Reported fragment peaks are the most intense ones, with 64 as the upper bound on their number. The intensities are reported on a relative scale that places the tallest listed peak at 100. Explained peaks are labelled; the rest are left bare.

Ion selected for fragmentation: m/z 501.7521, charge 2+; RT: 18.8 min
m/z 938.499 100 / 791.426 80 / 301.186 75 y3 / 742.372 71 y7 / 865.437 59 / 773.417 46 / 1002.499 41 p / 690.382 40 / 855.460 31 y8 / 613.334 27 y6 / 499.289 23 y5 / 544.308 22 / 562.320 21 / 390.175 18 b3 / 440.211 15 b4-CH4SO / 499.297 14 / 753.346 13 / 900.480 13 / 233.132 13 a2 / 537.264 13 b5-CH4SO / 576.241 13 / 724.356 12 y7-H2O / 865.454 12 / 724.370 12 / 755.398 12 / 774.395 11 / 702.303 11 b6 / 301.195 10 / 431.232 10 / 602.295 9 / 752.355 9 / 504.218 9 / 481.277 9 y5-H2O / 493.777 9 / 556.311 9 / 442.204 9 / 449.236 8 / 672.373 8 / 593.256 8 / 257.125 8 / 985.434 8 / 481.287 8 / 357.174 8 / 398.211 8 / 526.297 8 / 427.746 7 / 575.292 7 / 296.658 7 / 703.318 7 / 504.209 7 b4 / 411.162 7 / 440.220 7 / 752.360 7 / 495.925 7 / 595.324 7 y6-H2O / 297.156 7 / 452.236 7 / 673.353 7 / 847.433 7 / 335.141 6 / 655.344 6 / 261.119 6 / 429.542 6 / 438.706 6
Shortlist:
1. M[+15.9949]IENPTPGK (99%)
Modifications: oxidation on M1
Molecular formula: C42H71N11O15S
Matched intensity: 34%
Backbone bonds with an ion: 5 of 8
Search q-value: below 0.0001
Protein: Thiol-activated cytolysin (D1632_04090, A0A3M7LEM4)
Taxon: Chryseobacterium nematophagum
Stretches of unproven order: P5-T6, P7-K9

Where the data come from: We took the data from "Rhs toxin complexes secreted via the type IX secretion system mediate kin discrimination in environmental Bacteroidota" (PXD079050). Taxonomy: Chryseobacterium nematophagum. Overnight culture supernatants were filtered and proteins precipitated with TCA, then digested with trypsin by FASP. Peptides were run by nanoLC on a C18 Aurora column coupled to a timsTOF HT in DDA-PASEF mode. Conditions of this sample: material: culture supernatant (secreted proteins); genotype: wild type; time: overnight culture; extract: TCA precipitation. For digestion, trypsin was used. Mass spectrometer used: timsTOF HT.